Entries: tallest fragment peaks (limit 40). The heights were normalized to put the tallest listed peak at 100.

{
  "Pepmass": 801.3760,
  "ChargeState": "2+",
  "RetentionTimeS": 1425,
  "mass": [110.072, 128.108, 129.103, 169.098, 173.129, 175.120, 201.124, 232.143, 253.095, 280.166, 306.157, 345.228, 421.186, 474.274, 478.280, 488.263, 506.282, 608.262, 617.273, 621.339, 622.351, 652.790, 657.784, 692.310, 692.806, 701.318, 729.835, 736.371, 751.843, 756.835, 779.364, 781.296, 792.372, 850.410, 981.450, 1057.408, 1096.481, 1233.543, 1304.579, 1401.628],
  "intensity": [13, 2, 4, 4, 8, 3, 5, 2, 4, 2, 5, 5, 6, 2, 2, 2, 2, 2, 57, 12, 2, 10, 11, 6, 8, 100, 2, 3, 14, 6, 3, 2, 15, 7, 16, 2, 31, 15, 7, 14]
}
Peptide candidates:
1. VTPAHDMNDFELGR (0.99)
Calculated mass: 1600.7304 Da
Matched intensity: 92%
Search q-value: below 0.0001
Source protein: Valine--tRNA ligase (valS, A0A4P6HFE9)
Observed mass: 1600.737 Da
Residues the ladder does not order: none
Interpreted peaks: immonium H 110.072, int(PA) 169.098, a2 173.129, y1 175.120, b2 201.124, y2 232.143, int(HD) 253.095, b3-H2O 280.166, int(PAH) 306.157, y3 345.228, int(PAHD) 421.186, y4 474.274, a5 478.280, b5-H2O 488.263, b5 506.282, y10-H2O^2+ 608.262, y10^2+ 617.273, y5 621.339, y11^2+ 652.790, y12-H2O^2+ 692.310, y12-NH3^2+ 692.806, y12^2+ 701.318, y6 736.371, y13^2+ 751.843, parent-H2O^2+ 792.372, y7 850.410, y8 981.450, y9 1096.481, y10 1233.543, y11 1304.579, y12 1401.628

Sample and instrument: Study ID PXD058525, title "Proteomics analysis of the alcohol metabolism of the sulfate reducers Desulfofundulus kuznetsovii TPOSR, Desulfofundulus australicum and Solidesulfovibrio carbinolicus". Sample details: material: cells; genotype: wild type; treatment: electron donor: methanol; dose: 20 mM; medium: sulfate basal medium with cobalt and vitamin B12; time: mid-exponential phase. Proteolysis: trypsin. The peptide ions were fragmented by HCD; the mass spectrometer was Orbitrap Exploris 480.